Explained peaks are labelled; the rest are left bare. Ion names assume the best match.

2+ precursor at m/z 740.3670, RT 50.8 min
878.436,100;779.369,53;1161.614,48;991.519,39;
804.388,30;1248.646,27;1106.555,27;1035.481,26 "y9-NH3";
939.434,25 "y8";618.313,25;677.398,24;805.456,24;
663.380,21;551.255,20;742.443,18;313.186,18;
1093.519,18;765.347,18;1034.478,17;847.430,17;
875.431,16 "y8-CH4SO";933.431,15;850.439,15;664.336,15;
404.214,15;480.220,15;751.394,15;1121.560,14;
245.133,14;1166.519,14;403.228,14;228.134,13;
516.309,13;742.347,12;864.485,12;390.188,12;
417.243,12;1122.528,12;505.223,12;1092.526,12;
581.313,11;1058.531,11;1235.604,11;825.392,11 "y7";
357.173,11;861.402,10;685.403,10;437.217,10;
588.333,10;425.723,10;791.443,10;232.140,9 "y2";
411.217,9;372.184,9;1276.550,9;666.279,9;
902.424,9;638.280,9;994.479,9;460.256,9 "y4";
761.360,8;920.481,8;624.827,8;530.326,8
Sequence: ALNELNFM(ox)ALN(deam)GR (uncertain, 55%); another sequence or form (uncertain, 45%)

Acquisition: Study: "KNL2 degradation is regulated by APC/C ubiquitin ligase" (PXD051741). This sample is of Arabidopsis thaliana origin. Recorded for this sample: extract: IgG bead affinity purification, in-gel tryptic digest. Cleaved with trypsin. What were the spectra measured on? maXis.